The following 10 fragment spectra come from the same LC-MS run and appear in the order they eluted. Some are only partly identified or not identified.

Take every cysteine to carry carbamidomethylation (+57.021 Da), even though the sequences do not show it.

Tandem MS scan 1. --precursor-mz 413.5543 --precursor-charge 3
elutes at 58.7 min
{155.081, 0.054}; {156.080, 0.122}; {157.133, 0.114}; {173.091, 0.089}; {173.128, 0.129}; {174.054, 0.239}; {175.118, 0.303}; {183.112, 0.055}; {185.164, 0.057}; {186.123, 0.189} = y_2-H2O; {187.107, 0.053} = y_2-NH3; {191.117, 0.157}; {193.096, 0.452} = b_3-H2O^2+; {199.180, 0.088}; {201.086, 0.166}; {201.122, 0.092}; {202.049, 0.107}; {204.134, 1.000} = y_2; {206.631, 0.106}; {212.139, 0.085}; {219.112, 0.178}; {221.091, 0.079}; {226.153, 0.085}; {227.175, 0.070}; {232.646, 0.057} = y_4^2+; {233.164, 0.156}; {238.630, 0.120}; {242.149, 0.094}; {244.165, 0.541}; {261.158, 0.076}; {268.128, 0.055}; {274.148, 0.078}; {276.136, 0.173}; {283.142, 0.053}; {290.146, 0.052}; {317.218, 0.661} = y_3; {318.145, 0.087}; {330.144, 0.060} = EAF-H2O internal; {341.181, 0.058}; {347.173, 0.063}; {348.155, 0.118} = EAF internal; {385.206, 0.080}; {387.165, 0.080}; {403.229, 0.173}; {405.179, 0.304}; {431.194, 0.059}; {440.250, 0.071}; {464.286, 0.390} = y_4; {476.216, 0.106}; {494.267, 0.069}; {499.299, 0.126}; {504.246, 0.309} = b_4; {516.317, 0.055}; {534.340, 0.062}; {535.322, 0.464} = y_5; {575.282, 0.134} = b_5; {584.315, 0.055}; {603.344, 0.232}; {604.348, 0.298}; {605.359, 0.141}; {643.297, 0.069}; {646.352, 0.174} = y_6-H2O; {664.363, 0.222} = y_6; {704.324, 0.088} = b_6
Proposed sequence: MKE(+14.02)TAEAFLGK
Confidence: 50%
Other possibilities: MK(+14.02)ETAEAFLGK [40%]
The peaks do not settle the modification site.

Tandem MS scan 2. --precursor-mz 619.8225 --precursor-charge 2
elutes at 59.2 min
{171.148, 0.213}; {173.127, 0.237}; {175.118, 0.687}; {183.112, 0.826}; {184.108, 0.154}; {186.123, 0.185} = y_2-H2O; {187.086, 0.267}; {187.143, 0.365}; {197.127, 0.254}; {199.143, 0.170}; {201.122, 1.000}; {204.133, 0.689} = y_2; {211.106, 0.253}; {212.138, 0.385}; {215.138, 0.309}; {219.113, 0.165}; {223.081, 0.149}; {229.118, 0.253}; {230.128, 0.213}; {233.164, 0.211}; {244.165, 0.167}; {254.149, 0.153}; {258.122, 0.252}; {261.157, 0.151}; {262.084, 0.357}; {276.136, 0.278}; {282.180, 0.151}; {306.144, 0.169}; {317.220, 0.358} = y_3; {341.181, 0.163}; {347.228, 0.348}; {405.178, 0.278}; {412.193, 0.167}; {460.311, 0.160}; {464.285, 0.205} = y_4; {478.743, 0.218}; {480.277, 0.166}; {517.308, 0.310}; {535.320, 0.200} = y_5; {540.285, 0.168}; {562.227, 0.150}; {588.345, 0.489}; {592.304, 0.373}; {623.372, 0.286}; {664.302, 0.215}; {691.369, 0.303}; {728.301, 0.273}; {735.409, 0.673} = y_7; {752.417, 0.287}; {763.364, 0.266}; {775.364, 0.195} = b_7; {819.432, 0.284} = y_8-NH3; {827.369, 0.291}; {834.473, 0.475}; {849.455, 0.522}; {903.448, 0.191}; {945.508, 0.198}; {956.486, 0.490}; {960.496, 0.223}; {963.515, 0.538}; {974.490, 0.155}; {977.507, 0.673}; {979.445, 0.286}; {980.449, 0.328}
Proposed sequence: MKE(+14.02)TAEAFLGK
Confidence: 20%
Other possibilities: MK(+14.02)ETAEAFLGK [15%]; none of these [65%]
The peaks do not settle the modification site.

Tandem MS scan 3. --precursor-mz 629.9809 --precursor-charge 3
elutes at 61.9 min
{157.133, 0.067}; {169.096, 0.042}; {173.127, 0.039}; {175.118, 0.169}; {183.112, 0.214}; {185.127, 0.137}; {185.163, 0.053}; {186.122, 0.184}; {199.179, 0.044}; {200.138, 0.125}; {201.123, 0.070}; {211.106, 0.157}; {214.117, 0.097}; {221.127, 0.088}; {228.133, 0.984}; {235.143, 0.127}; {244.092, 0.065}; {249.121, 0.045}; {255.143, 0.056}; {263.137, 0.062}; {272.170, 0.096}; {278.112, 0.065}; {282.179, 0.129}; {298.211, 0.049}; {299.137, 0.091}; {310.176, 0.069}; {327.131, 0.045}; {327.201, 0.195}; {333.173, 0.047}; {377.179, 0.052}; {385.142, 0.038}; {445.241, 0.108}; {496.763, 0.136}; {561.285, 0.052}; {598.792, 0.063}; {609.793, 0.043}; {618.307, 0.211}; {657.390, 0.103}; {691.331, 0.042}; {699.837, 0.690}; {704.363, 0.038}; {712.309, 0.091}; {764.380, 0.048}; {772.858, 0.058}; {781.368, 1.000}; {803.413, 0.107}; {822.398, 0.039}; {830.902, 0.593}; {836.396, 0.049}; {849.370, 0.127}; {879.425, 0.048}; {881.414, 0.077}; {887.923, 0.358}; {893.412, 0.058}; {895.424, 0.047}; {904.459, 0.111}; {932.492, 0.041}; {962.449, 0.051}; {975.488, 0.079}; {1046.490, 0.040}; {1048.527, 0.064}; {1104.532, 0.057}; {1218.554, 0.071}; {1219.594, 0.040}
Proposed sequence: none found

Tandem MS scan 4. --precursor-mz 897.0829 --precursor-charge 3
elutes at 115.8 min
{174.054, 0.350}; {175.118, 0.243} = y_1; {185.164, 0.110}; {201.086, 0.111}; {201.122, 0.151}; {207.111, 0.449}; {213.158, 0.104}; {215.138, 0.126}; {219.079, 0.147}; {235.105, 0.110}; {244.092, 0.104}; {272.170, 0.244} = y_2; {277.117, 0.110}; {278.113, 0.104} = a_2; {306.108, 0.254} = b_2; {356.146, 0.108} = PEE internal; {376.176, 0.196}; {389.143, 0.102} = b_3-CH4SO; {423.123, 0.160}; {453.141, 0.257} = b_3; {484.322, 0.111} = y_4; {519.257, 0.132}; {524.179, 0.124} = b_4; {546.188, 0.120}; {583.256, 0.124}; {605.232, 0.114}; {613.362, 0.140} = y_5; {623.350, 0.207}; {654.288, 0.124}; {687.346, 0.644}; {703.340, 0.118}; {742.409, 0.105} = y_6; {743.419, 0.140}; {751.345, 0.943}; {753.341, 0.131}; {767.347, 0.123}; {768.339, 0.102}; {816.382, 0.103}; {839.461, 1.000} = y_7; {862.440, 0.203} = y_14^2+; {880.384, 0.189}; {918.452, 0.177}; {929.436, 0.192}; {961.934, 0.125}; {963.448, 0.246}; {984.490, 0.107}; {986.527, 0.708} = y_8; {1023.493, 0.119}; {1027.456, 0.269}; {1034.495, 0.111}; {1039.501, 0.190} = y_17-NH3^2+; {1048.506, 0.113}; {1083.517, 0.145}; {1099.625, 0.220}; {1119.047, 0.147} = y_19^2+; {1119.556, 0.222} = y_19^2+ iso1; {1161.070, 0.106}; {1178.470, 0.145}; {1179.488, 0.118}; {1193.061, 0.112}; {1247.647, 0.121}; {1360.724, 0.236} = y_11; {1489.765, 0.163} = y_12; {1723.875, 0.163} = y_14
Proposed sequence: SW(+31.99)M(+15.99)AAQDQPHENFIFPEEVLPR
Confidence: 90%
Other possibilities: none found

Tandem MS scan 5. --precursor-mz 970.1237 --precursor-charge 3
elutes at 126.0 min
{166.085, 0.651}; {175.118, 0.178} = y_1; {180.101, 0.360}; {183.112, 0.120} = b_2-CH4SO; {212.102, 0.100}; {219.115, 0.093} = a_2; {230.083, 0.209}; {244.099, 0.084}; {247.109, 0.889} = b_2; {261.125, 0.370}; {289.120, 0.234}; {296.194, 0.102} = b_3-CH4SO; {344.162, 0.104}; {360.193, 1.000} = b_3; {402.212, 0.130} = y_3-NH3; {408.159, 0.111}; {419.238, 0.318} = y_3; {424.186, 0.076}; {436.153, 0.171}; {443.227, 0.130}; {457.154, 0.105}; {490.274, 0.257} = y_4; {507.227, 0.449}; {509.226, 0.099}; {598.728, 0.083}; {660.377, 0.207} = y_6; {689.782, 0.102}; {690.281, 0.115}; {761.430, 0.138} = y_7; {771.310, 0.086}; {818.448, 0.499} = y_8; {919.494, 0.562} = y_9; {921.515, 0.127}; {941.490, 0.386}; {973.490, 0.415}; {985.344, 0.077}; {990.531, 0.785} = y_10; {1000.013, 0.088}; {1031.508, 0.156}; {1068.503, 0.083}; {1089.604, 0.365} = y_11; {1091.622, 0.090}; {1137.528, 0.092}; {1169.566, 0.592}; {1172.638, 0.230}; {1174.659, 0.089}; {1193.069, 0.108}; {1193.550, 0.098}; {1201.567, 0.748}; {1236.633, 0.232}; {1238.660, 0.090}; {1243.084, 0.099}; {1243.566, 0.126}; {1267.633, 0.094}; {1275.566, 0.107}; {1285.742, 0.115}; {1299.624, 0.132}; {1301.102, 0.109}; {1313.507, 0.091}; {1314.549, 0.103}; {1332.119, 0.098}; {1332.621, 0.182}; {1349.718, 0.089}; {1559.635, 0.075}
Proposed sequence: VM(+15.99)LMPEDDPNMTYIMVATGTGIAPFR plus a sodium ion in place of a proton (+21.982 Da), site not determined
Confidence: 35%
Other possibilities: none of these [65%]

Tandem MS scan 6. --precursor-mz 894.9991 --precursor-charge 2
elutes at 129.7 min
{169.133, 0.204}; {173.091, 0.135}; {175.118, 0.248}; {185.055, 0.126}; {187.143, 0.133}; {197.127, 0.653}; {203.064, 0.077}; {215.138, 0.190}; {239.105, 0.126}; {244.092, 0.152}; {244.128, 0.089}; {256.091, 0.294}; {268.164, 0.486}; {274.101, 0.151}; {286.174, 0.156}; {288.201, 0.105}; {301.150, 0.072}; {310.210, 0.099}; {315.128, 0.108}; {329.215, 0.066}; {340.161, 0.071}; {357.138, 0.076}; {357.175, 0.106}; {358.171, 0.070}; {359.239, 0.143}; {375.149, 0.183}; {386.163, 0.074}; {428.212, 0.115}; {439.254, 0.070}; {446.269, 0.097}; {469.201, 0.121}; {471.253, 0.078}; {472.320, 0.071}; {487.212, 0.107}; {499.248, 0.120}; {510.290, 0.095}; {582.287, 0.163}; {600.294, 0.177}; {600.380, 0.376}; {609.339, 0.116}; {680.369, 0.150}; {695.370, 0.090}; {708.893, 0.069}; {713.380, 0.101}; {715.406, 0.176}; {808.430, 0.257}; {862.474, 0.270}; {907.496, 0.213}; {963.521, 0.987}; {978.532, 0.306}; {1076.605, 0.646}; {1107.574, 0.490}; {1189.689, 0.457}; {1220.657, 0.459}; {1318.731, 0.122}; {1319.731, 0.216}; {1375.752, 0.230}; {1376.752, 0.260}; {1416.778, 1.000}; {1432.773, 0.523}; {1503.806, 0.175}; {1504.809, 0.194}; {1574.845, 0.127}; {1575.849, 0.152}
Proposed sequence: not identified

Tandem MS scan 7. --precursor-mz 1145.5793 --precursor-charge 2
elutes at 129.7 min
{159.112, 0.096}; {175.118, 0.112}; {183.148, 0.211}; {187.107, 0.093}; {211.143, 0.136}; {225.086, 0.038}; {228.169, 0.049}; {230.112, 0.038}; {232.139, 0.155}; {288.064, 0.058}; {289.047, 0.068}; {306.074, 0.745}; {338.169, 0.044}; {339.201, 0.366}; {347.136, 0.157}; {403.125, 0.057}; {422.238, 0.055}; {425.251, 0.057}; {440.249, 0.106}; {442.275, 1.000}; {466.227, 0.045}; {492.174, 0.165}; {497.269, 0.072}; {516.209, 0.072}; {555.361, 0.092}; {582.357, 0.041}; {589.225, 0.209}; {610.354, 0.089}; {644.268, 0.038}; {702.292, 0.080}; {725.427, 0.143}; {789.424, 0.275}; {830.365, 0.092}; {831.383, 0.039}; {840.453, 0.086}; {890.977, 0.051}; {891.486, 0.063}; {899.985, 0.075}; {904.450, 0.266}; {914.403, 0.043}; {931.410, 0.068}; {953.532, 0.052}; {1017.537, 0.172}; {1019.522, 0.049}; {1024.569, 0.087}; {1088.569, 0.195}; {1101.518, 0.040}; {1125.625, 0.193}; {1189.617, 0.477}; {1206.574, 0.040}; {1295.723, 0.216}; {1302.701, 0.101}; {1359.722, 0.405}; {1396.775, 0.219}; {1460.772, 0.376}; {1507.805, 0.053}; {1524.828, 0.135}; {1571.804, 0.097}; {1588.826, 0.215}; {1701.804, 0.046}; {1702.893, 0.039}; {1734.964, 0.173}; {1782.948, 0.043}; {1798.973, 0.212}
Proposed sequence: no reliable match

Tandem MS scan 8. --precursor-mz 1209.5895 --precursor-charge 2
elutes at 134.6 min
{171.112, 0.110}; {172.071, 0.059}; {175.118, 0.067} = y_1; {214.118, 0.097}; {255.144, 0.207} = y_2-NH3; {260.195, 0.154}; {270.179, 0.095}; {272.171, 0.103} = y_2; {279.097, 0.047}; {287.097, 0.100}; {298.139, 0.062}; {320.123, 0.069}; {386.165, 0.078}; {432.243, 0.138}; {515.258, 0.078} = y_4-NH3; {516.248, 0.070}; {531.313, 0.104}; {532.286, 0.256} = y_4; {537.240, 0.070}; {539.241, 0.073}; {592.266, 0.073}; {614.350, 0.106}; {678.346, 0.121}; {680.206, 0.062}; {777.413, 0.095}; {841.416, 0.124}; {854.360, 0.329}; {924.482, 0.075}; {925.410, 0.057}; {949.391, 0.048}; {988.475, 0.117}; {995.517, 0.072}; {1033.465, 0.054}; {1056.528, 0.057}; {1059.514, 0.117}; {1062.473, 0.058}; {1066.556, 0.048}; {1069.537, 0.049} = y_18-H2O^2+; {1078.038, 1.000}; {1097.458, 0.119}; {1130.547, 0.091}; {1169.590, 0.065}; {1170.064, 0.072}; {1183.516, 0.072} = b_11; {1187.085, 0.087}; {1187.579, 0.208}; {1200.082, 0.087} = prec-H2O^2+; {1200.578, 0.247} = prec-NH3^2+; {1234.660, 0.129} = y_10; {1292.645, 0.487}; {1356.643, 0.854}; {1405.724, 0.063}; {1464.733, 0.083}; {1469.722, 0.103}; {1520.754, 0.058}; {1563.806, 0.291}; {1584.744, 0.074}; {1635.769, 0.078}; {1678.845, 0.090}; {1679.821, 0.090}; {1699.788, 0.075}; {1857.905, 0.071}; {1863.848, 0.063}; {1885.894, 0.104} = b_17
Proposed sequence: FGGSVNVDFMEFQTNLVPYPR isolated at M+1
Confidence: 60%
Other possibilities: none of these [40%]

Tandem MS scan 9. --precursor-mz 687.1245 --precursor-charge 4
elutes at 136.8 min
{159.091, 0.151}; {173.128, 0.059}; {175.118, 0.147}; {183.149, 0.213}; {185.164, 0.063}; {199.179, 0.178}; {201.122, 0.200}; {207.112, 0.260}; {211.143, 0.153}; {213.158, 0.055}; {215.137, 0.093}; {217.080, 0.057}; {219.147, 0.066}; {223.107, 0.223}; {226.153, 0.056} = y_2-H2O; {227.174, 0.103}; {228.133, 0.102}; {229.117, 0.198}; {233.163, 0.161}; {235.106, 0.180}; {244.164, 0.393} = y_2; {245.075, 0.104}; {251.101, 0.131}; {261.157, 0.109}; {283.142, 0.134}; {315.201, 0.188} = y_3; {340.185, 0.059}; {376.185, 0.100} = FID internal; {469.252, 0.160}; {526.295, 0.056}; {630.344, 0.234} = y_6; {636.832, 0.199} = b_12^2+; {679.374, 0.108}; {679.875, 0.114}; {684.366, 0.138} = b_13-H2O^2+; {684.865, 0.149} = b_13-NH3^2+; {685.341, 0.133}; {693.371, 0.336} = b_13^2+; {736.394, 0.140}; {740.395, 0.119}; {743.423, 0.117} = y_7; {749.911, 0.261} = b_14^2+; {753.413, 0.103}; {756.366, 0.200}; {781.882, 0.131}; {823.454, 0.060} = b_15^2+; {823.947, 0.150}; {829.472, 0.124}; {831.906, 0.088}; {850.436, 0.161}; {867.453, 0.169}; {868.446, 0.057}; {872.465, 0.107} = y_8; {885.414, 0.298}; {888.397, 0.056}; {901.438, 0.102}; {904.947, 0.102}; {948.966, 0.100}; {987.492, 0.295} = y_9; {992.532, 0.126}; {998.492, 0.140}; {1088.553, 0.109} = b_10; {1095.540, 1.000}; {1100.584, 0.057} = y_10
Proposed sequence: KAFAE(+14.02)AE(+14.02)KNAPSIIFIDEIDSIAPK
Confidence: 10%
Other possibilities: KAFAEAE(+14.02)K(+14.02)NAPSIIFIDEIDSIAPK [5%]; K(+14.02)AFAE(+14.02)AEKNAPSIIFIDEIDSIAPK [5%]; K(+14.02)AFAEAE(+14.02)KNAPSIIFIDEIDSIAPK [5%]; none of these [75%]
The peaks do not settle the modification site.

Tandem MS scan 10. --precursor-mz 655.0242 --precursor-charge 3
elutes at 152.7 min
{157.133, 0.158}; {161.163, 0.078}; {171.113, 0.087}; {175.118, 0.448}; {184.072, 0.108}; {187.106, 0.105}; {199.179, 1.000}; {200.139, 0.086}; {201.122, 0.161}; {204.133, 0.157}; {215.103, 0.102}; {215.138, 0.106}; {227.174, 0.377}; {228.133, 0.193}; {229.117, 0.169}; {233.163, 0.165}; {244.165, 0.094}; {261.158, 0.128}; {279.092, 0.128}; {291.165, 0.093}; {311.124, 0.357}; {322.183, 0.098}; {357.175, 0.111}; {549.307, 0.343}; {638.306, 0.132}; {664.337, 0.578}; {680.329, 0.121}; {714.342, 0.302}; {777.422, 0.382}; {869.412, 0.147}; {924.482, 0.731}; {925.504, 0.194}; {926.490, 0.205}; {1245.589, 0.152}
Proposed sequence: no reliable match

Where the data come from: The proteins had been digested by trypsin. The spectra were recorded on Q Exactive.